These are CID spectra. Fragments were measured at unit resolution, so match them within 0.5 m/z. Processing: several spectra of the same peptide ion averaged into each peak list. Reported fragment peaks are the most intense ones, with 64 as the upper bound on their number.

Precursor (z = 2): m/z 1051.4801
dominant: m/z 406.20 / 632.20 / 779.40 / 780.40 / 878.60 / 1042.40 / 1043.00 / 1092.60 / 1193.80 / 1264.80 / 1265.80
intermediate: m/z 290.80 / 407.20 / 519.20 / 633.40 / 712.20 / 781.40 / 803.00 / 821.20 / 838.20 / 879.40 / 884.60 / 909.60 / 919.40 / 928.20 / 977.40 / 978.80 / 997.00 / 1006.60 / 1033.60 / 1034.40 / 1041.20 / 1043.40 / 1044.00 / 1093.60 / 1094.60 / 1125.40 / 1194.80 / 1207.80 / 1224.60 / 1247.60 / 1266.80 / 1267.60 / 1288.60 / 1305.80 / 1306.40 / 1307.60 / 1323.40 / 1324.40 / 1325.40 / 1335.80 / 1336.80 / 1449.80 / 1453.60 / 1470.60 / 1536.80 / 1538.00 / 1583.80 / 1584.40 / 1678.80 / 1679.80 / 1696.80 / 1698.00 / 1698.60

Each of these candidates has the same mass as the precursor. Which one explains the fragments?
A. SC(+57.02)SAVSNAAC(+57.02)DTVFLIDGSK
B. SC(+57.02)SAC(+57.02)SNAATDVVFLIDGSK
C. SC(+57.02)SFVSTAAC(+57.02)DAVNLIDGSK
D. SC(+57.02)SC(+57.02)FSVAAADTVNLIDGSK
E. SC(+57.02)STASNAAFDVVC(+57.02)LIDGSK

Answer: B, SC(+57.02)SAC(+57.02)SNAATDVVFLIDGSK. Counting the matched b and y ions gives 15 for A, 23 for B, 9 for C, 10 for D and 12 for E.

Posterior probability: 0.99
Annotated peaks: 406.20 y4 or b4, 519.20 y5, 632.20 y6, 779.40 y7, 780.40 y7 13C, 821.20 b8-NH3, 838.20 b8, 878.60 y8, 879.40 y8 13C, 884.60 y17^2, 928.20 y18^2, 977.40 y9, 1042.40 precursor-H2O^2, 1092.60 y10, 1093.60 y10 13C, 1125.40 b11, 1193.80 y11, 1194.80 y11 13C, 1224.60 b12, 1247.60 y12-NH3, 1264.80 y12, 1306.40 b13-NH3, 1307.60 b13-NH3 13C, 1323.40 b13, 1324.40 b13 13C, 1335.80 y13, 1336.80 y13 13C, 1449.80 y14, 1453.60 b14-NH3, 1470.60 b14, 1536.80 y15, 1538.00 y15 13C, 1583.80 b15, 1678.80 b16-H2O or y16-H2O, 1679.80 b16-NH3 or y16-NH3, 1696.80 y16 or b16